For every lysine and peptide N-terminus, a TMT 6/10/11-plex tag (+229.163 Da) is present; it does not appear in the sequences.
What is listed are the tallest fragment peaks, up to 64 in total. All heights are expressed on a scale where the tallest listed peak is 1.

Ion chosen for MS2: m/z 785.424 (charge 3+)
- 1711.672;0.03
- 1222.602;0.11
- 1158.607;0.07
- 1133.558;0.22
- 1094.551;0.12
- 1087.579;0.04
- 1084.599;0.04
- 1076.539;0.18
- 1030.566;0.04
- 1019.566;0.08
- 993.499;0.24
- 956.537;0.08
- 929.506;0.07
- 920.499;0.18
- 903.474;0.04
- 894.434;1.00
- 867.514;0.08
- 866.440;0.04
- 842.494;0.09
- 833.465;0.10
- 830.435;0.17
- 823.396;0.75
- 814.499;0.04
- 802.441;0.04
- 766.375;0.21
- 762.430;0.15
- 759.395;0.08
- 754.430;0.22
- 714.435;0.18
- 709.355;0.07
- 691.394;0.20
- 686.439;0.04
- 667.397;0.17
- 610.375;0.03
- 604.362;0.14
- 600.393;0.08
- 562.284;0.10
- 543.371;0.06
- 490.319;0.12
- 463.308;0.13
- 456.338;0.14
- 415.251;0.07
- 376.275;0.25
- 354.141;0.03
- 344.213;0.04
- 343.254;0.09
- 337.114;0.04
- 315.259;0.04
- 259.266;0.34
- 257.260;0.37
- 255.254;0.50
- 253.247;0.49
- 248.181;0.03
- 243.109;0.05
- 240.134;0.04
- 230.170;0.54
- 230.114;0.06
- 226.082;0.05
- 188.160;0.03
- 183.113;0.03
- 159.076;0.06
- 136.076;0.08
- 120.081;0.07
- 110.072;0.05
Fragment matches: imm. F 120.081; internal TG 159.076; internal TGA 230.114; whole tag 230.170; b1 344.213; y1 376.275; b2 415.251; y2 490.319; b3 562.284; y3 604.362; y4 691.394; b4 709.355; b6-CH4SO 759.395; y5 762.430; b5 766.375; b6 823.396; b7-CH4SO 830.435; y6 833.465; a7 866.440; b7 894.434; y7-NH3 903.474; y7 920.499; b8-CH4SO 929.506; b8 993.499; y8 1019.566; b9-H2O 1076.539; b10-CH4SO 1087.579; b9 1094.551; b10-H2O 1133.558; b11-CH4SO 1158.607; b11 1222.602
Matches:
* NAM[Oxidation]FGGAVTGALVSAASNNK, probability 0.99
PTMs: oxidation on M3; Theoretical neutral mass: 2353.2466 Da; Intensity explained: 60%; Backbone bonds with an ion: 18 of 19; Source protein: Outer envelope pore protein 16, chloroplastic (OEP16, Q41050); Observed mass: 2353.250 Da

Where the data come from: The sample comes from Lathyrus oleraceus subsp. oleraceus. Conditions of this sample: material: seed protein isolate. Digest: trypsin. The mass spectrometer used for acquisition was Q Exactive.